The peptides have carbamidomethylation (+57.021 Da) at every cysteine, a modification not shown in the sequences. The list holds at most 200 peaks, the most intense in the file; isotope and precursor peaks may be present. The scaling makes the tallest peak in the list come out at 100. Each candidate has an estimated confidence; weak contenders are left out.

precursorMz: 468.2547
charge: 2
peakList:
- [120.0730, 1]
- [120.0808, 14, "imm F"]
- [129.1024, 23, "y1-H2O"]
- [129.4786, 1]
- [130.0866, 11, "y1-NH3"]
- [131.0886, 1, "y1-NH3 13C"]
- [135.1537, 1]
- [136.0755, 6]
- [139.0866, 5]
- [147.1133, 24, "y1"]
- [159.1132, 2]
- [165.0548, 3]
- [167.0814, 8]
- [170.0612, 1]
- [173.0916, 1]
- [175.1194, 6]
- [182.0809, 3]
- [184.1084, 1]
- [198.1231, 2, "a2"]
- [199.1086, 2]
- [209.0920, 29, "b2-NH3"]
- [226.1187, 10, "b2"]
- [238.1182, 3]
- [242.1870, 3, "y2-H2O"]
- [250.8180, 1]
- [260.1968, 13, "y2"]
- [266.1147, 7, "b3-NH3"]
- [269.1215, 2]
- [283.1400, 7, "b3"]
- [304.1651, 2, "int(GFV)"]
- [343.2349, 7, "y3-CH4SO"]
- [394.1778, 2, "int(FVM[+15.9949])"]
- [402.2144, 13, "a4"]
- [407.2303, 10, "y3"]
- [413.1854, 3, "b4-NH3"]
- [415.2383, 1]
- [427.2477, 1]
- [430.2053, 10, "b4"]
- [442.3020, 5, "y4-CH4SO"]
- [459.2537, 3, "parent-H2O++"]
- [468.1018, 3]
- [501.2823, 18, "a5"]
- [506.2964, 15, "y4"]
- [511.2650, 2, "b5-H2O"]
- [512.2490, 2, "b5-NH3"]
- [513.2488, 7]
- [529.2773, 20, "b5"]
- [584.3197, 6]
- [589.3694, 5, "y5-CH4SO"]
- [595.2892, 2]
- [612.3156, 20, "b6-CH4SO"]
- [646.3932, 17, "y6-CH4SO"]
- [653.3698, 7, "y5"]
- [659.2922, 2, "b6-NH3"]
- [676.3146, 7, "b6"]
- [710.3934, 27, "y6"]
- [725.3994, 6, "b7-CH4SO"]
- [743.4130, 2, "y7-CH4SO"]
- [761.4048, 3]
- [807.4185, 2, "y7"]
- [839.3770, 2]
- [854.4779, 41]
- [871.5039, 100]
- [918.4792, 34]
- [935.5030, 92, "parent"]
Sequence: KN[-17.0265]GFVM[+15.9949]LK, probability 0.75; alternatively other, probability 0.25
Precursor neutral mass: 934.495 Da

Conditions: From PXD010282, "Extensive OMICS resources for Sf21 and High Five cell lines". Species in the dataset: Spodoptera frugiperda and Trichoplusia ni. Experimental condition: strain: High Five; material: cells; extract: tryptic peptides, high pH reversed-phase prefractionated; method: MaxQuant Andromeda peak list, HCD FTMS. enzyme=trypsin. Note that fragments of known charge are reported as if singly charged.